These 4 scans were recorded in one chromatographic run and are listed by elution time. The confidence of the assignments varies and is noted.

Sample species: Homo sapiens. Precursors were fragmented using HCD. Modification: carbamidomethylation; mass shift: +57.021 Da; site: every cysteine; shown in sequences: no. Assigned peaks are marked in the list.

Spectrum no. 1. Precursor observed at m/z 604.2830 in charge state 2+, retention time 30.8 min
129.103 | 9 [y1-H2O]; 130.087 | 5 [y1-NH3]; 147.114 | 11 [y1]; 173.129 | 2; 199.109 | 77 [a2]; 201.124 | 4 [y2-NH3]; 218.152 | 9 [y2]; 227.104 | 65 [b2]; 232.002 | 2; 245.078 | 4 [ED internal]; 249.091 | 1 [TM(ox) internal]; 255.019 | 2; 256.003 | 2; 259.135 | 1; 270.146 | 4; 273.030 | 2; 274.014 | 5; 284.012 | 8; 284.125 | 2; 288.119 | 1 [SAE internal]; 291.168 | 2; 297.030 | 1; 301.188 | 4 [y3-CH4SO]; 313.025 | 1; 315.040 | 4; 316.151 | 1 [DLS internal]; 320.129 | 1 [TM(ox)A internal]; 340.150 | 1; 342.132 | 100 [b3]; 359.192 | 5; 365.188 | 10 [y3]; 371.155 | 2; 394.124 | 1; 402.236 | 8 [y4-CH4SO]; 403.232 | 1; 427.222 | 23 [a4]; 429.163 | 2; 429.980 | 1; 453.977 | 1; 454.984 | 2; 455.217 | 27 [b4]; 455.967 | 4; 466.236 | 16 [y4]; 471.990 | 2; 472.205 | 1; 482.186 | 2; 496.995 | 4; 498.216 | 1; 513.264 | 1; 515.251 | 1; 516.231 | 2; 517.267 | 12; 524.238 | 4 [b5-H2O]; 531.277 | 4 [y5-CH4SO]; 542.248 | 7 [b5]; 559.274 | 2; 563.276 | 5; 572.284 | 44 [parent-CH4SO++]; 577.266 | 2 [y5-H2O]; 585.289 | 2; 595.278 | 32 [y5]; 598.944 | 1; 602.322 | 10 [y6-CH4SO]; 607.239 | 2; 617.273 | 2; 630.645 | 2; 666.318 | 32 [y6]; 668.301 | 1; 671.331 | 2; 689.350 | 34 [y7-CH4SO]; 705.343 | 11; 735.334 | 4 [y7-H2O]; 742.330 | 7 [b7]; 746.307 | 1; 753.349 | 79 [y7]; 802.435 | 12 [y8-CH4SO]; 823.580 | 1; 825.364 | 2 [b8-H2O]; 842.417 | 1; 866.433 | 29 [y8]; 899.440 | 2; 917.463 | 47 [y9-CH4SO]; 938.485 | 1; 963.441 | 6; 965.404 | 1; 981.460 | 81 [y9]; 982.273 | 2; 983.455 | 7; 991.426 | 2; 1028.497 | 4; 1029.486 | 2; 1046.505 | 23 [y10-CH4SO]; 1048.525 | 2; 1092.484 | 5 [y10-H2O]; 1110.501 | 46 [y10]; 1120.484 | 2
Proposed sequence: PEDLSAETM(ox)AK
Probability: 99%

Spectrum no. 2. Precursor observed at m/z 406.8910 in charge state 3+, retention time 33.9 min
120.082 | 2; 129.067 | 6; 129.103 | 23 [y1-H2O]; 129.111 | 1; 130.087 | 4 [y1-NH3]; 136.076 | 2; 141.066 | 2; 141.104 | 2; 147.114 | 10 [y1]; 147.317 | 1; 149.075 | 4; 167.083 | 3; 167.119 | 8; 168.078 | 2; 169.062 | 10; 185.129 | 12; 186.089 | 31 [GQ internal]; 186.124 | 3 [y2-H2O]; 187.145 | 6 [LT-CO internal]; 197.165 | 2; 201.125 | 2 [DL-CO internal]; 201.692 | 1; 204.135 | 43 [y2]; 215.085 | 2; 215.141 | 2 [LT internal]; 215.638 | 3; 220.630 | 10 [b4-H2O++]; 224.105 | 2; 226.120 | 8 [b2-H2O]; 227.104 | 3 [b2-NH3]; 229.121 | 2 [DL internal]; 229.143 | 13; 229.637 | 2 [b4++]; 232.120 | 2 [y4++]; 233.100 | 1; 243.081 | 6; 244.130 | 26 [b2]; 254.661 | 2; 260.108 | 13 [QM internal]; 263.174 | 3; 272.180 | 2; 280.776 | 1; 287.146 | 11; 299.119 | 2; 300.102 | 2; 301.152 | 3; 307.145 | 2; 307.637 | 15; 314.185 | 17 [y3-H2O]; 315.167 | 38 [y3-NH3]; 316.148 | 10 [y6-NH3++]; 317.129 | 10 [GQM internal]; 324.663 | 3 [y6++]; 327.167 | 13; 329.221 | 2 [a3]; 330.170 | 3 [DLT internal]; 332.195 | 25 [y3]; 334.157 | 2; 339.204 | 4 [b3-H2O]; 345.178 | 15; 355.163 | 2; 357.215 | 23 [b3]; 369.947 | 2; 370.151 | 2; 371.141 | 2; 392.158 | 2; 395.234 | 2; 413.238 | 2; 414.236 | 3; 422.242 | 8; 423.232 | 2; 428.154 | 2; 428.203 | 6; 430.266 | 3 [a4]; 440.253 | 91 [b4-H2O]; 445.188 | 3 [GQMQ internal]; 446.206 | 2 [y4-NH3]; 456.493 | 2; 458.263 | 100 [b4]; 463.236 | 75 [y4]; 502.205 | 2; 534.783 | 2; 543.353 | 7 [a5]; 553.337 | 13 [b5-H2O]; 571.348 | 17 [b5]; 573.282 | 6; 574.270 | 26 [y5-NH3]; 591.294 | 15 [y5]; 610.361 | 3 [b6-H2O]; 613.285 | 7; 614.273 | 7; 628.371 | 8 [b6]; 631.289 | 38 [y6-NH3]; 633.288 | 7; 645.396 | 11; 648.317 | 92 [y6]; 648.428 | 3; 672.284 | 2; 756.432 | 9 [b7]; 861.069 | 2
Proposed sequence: KDLTIGQMQGK
Probability: 99%

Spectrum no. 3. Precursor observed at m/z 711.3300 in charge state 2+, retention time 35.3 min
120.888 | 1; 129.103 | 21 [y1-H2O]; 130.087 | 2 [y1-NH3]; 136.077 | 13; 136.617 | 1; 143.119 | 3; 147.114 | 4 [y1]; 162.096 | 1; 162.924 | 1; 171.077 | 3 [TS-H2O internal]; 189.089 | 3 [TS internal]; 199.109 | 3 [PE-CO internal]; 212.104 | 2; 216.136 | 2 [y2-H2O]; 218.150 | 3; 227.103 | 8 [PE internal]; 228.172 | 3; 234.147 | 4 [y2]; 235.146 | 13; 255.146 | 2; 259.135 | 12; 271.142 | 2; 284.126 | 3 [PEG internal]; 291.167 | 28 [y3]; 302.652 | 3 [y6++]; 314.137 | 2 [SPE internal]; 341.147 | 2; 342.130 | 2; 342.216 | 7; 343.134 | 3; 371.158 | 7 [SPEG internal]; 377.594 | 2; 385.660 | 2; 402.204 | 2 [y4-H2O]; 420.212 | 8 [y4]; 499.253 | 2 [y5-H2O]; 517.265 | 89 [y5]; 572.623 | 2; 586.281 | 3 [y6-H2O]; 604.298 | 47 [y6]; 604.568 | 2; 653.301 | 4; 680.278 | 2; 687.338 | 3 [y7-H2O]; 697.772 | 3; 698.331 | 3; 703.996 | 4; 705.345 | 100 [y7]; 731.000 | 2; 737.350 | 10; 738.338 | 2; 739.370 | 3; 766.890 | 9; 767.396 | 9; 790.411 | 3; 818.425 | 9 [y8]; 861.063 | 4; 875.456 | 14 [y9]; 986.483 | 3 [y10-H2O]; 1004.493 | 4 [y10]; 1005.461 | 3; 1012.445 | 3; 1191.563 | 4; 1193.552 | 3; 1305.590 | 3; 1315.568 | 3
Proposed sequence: KQ(deam)CEGITSPEGSK
Probability: 50%
Runners-up: KQCEGITSPEGSK via the M+1 peak (40%)

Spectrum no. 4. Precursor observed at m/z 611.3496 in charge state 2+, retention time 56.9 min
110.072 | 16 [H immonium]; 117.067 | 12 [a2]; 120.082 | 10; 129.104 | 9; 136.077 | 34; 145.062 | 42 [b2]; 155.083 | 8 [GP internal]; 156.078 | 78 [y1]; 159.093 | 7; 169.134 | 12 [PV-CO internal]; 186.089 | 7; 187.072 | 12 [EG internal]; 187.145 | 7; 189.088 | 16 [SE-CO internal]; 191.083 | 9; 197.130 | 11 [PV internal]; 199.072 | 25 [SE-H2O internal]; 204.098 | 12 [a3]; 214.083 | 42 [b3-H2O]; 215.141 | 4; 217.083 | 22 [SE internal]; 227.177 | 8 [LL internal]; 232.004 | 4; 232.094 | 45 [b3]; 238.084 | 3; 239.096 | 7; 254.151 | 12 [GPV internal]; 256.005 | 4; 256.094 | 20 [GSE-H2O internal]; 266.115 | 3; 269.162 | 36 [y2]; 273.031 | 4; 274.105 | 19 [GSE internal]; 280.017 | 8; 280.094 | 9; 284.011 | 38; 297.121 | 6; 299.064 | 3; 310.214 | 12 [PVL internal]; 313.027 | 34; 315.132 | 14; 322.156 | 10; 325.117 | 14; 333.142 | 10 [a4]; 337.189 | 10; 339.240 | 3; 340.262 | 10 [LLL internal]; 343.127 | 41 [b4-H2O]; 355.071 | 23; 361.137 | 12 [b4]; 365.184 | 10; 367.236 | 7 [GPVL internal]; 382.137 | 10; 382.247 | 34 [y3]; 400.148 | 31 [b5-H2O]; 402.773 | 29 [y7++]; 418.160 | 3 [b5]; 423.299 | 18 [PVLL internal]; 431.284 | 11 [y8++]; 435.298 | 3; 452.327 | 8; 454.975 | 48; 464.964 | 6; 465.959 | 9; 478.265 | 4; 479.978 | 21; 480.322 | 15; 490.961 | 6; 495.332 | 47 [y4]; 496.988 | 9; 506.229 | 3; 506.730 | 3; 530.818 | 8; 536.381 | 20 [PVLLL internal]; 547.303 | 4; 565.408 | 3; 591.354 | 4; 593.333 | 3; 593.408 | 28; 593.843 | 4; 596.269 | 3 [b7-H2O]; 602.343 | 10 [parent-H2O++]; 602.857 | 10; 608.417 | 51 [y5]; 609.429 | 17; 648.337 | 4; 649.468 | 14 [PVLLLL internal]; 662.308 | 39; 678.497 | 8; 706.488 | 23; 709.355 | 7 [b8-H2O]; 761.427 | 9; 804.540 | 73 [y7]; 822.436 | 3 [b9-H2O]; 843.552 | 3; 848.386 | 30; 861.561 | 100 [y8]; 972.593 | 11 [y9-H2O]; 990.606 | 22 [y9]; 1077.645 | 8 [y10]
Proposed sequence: SGSEGPVLLLLH
Probability: 99%